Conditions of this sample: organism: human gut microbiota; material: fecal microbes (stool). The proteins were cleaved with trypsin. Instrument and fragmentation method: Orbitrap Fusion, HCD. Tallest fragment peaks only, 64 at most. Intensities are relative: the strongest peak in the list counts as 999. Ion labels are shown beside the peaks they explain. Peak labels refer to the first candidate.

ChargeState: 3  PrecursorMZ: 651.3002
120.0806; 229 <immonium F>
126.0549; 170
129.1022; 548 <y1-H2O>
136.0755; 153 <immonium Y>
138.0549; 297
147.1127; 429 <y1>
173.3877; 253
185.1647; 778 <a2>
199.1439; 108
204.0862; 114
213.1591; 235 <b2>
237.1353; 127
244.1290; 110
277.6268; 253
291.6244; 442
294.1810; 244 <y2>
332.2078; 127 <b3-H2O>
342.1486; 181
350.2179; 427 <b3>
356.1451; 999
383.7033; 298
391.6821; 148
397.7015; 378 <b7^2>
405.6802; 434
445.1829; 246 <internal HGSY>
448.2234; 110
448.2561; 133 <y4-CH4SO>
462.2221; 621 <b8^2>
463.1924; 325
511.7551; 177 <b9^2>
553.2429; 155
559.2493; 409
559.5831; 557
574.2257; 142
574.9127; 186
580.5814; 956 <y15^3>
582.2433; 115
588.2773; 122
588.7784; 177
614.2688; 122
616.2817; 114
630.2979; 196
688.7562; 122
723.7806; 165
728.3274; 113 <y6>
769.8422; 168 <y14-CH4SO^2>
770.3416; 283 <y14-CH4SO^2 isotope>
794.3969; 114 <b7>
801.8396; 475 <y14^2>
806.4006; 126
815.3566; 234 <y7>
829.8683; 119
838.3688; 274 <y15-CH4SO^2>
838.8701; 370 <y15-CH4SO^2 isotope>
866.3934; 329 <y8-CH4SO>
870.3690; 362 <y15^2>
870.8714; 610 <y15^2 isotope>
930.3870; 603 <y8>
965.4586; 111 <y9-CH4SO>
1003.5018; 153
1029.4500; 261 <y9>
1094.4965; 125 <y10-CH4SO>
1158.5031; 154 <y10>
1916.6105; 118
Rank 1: LVHGSYHEVDSSEM(+15.99)AFK [99%]
Modified residues: oxidation on M14
Formula: C85H126N22O29S
Backbone bonds with an ion: 9 of 16
Observed mass: 1950.879 Da
Order not shown by the fragments: L1-V2, G4-H7, S12-A15